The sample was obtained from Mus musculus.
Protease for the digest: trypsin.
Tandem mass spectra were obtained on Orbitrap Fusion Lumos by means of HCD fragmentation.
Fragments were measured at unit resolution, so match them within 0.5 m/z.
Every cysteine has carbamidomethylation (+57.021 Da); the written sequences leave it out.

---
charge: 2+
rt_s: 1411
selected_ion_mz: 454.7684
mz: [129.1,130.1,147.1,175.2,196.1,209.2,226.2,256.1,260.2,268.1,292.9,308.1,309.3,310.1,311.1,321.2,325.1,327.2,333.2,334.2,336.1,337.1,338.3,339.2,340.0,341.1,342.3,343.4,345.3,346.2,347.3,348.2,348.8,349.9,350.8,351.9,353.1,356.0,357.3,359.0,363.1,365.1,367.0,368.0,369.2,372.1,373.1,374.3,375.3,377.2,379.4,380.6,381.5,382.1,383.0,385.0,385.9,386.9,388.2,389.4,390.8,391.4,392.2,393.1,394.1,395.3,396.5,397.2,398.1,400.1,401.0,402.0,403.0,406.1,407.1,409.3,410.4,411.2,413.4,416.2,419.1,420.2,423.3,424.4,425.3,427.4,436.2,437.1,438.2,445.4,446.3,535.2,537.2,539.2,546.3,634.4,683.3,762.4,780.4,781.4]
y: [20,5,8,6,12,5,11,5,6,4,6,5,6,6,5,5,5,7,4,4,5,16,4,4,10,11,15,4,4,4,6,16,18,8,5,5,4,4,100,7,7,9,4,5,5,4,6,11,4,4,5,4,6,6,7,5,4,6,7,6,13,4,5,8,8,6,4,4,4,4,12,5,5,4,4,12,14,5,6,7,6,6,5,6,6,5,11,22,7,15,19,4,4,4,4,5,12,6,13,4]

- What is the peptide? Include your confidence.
    KPHGDVKK [firm, 99%]

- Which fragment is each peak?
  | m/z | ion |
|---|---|
| 357.3 | y3-NH3 |
| 129.1 | y1-H2O |
| 342.3 | y6^2 |
| 390.8 | y7^2 |
| 780.4 | y7 |
| 683.3 | y6 |
| 226.2 | b2 |
| 374.3 | y3 |
| 147.1 | y1 |
| 420.2 | b4 |
| 209.2 | b2-NH3 |
| 634.4 | b6 |
| 781.4 | y7 isotope |
| 535.2 | b5 |
| 546.3 | y5 |